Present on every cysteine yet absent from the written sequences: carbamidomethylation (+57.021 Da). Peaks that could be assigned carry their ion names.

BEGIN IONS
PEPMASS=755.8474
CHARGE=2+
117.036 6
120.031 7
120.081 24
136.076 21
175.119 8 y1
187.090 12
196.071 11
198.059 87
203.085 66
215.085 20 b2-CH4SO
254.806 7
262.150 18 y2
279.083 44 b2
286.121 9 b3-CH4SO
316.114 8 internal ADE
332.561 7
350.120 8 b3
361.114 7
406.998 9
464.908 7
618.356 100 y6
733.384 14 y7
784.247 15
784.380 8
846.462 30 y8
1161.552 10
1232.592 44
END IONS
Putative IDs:
1. MM(ox)ADEALDSGLVSR - fair, 65%
2. M(ox)MADEALDSGLVSR - speculative, 35%
The site of the modification is ambiguous.
From protein: Delta(3,5)-Delta(2,4)-dienoyl-CoA isomerase, mitochondrial (Ech1, O35459) | Position in protein: 231-244 | Protein's organism: Mus musculus | Neutral mass: 1509.680 Da

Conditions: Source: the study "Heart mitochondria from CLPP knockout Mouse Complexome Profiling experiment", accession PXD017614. Organism: Mus musculus. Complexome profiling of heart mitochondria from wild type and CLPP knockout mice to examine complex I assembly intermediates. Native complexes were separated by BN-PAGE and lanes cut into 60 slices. The proteins had been digested by trypsin. Spectrometer: Q Exactive. Charge deconvolution was applied to those fragments whose charge was readable.